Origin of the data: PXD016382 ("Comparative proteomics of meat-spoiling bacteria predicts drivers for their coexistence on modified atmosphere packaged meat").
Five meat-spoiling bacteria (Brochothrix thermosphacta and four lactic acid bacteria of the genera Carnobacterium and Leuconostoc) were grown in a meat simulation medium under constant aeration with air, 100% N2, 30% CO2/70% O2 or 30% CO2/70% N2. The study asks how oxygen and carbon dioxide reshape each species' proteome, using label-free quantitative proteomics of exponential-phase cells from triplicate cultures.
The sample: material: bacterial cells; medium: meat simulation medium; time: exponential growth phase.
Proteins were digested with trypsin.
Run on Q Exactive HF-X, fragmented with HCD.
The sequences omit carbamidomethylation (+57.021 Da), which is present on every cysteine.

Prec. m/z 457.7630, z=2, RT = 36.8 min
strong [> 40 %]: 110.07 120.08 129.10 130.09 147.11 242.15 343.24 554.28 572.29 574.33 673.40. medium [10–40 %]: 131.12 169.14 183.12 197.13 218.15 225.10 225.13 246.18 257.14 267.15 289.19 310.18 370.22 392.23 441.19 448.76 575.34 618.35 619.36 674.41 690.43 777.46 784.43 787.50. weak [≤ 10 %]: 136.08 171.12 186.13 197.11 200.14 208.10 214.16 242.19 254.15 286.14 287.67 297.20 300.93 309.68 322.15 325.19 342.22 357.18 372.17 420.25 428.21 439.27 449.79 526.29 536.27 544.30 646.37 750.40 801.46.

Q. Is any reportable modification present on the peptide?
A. No.

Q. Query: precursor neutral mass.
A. It comes to 913.511 Da, via (m/z − 1.00728) × 2.

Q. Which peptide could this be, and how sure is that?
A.
* HSFSIPVK [high, 99%]

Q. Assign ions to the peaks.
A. [(110.07, "immonium H"), (120.08, "immonium F"), (129.10, "y1-H2O"), (130.09, "y1-NH3"), (147.11, "y1"), (169.14, "internal PV-CO"), (197.11, "a2"), (197.13, "internal PV"), (225.10, "b2"), (246.18, "y2"), (322.15, "internal SFS"), (343.24, "y3"), (441.19, "b4-H2O"), (448.76, "precursor-H2O 2+"), (544.30, "a5"), (554.28, "b5-H2O"), (572.29, "b5"), (673.40, "y6-NH3"), (690.43, "y6"), (750.40, "b7-H2O"), (777.46, "y7")]